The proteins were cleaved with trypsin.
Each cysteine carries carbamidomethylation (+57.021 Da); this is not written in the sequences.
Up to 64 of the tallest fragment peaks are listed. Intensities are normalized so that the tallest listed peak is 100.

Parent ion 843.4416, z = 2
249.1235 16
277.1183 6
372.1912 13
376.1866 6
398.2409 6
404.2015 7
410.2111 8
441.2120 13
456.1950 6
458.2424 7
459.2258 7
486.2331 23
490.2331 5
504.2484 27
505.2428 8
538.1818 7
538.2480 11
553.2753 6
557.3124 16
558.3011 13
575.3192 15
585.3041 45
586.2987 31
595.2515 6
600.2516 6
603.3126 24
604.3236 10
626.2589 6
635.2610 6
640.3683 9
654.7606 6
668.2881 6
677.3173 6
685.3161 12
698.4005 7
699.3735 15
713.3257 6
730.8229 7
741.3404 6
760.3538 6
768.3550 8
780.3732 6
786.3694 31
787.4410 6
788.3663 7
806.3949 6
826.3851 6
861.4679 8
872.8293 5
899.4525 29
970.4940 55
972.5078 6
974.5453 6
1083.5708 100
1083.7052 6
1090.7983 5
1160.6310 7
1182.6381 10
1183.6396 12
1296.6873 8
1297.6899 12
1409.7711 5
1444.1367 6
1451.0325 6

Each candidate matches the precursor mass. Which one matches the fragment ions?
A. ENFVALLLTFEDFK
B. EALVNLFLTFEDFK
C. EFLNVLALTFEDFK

C fits best. The b and y ions that match come to 6 for A, 6 for B and 13 for C.

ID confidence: 99%
Matched peaks: 1083.5708 (y9), 970.4940 (y8), 585.3041 (b5-H2O), 786.3694 (y6), 586.2987 (b5-NH3), 899.4525 (y7), 504.2484 (b4), 603.3126 (b5), 486.2331 (b4-H2O), 249.1235 (a2), 575.3192 (a5), 699.3735 (b6-NH3), 372.1912 (b3-H2O), 1183.6396 (y10 M+1), 1297.6899 (y11 M+1), 685.3161 (y5), 538.2480 (y4), 1182.6381 (y10), 1296.6873 (y11), 768.3550 (y6-H2O), 698.4005 (b6-H2O), 398.2409 (int. NVLA), 787.4410 (b7), 277.1183 (b2), 668.2881 (y5-NH3), 1409.7711 (y12)